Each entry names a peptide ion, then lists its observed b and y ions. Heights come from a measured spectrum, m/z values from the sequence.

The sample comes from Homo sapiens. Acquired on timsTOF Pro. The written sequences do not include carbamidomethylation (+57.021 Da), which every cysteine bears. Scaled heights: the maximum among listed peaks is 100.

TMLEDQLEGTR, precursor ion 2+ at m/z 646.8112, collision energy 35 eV
333.188	54	y3
462.231	78	y4
475.222	100	b4
575.315	79	y5
703.373	56	y6
818.400	76	y7
947.443	25	y8
1060.527	81	y9

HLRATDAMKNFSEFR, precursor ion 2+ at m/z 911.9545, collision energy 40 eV
538.262	27	y4
694.363	48	b6
765.400	57	b7
896.441	65	b8
927.468	100	y7
1058.509	33	y8
1285.647	26	b11

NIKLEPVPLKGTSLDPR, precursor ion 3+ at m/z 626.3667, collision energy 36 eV
272.172	72	y2
356.229	60	b3
542.311	52	y10++
591.846	9	y11++
598.356	78	b5
688.362	79	y6
695.409	100	b6
745.384	55	y7
761.435	68	y14++
794.477	25	b7
1083.616	68	y10
1279.737	37	y12

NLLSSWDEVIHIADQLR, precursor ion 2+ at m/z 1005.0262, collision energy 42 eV
416.262	100	y3
531.289	64	y4
602.326	12	y5
715.410	80	y6
816.389	9	b7
852.469	10	y7
965.553	28	y8
1193.664	78	y10

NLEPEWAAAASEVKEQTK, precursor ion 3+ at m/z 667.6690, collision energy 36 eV
357.177	61	b3
376.219	40	y3
505.262	87	y4
545.791	73	y10++
581.309	62	y11++
616.828	100	y12++
633.357	80	y5
709.867	46	y13++
732.425	33	y6
822.915	47	y15++
887.436	46	y16++
948.500	33	y8
1019.537	36	y9
1090.574	17	y10
1161.611	42	y11
1232.648	22	y12
1418.727	24	y13